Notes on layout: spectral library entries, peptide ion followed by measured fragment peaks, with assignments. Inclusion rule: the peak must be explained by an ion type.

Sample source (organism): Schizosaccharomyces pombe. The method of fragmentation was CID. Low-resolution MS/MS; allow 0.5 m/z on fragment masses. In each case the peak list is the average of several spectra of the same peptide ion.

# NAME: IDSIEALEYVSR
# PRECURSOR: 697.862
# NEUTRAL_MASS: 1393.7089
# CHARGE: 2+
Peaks
244.20   6 y2-H2O
262.20   27 y2
298.20   9 b3-H2O
316.20   5 b3
361.30   21 y3
411.20   12 b4-H2O
524.30   83 y4
525.40   7 y4 isotope
540.30   11 b5-H2O
558.30   11 b5
574.90   13 y10-H2O++
611.30   18 b6-H2O
629.30   21 b6
630.40   7 b6 isotope
635.30   6 y5-H2O
653.30   100 y5
654.40   9 y5 isotope
688.90   61 prec-H2O++
724.40   14 b7-H2O
742.40   22 b7
766.40   66 y6
767.50   7 y6 isotope
837.40   74 y7
838.50   9 y7 isotope
853.40   16 b8-H2O
871.40   28 b8
948.50   6 y8-H2O
966.50   96 y8
967.50   10 y8 isotope
1016.40   8 b9-H2O
1034.50   14 b9
1079.60   11 y9
1133.50   35 b10
1134.40   6 b10 isotope
1149.60   13 y10-NH3
1166.60   28 y10
1167.60   5 y10 isotope
1202.50   9 b11-H2O
1220.50   11 b11
$$$$
Confidence in the match: very high, 99%

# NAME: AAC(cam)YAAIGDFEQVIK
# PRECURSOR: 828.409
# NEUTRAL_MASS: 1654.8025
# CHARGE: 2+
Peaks
260.20   2 y2
359.30   3 y3
487.40   7 y4
537.30   5 b5
608.30   18 b6
616.40   6 y5
693.30   5 a7
703.40   5 b7-H2O
721.30   48 b7
722.30   3 b7 isotope
745.40   2 y6-H2O
757.50   5 y13++
760.40   4 b8-H2O
763.40   6 y6
778.30   15 b8
792.80   11 y14++
819.40   9 prec-H2O++
878.40   22 y7
893.30   3 b9
917.50   2 y8-H2O
935.50   100 y8
936.40   10 y8 isotope
1022.50   2 b10-H2O
1040.40   5 b10
1048.50   23 y9
1119.60   20 y10
1120.50   3 y10 isotope
1169.40   12 b11
1190.60   7 y11
1297.50   8 b12
1353.70   4 y12
1378.50   3 b13-H2O
1396.50   19 b13
1491.60   4 b14-H2O
1509.60   52 b14
1510.70   7 b14 isotope
$$$$
Confidence in the match: very high, 99%

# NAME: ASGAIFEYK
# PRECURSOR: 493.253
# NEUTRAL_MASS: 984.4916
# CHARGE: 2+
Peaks
159.10   7 b2
198.20   8 b3-H2O
287.10   20 b4
310.20   17 y2
400.20   43 b5
439.30   10 y3
457.70   28 y8++
586.20   100 y4
587.30   23 y4 isotope
699.40   77 y5
700.30   12 y5 isotope
753.40   7 y6-NH3
770.50   12 y6
827.40   73 y7
828.40   16 y7 isotope
839.40   8 b8
$$$$
Confidence in the match: very high, 99%

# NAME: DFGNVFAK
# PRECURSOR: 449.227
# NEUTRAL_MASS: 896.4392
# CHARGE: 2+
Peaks
147.20   3 y1
218.10   3 y2
235.10   45 a2
263.10   21 b2
365.30   6 y3
434.20   5 b4
435.30   2 b4 isotope
440.20   43 prec-H2O++
464.40   5 y4
578.30   5 y5
635.30   100 y6
636.40   8 y6 isotope
662.30   3 b6-H2O
751.40   4 b7
$$$$
Confidence in the match: very high, 99%